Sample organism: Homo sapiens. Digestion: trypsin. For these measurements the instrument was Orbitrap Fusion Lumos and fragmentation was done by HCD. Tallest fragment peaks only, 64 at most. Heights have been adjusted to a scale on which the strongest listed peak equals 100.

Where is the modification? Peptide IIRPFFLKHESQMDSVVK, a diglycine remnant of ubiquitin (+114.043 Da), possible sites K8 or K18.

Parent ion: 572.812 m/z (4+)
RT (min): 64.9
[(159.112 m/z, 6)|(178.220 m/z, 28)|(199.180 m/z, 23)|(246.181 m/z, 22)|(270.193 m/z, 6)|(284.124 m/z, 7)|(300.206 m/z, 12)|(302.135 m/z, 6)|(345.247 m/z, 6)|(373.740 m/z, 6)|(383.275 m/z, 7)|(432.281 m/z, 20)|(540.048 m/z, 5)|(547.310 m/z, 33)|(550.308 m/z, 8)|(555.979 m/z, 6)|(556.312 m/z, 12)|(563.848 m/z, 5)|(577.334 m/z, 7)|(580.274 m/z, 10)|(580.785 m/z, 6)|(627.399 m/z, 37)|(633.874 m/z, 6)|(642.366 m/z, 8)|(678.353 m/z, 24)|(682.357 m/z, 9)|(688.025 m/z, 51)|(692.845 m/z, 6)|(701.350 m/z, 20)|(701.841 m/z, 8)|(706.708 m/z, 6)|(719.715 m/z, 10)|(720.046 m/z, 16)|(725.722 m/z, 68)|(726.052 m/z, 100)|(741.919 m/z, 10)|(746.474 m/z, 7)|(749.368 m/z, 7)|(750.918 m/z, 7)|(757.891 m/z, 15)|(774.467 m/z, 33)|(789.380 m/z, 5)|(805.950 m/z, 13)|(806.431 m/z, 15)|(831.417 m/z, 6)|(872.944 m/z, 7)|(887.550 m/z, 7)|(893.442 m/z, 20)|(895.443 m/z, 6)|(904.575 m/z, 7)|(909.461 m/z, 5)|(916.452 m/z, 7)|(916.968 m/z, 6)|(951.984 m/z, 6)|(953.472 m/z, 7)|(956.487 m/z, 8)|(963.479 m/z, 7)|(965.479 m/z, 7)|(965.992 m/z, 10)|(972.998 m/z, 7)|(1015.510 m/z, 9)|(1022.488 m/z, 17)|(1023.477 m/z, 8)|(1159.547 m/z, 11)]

The peptide is IIRPFFLK[GG]HESQMDSVVK, with the modification on K8. K8, not K18, is consistent with y2 at 246.181, y5 at 547.310 and y6 at 678.353.

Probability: 0.99
Ions assigned:
726.052,y17+++ M+1
725.722,y17+++
688.025,y16+++
627.399,b5
547.310,y5
774.467,b6
678.353,y6
199.180,a2
246.181,y2
432.281,y4
701.350,y11++
893.442,y8
1022.488,y9
757.891,y12++
805.950,b12++
1159.547,y10
580.274,y10++
741.919,b11++
383.275,b3
887.550,b7
749.368,y12-NH3++
953.472,y15++
746.474,a6
284.124,internal-DSV-H2O
963.479,b15-H2O++
270.193,internal-IR
345.247,y3
302.135,internal-DSV
831.417,y13++
633.874,b9++
789.380,y7-NH3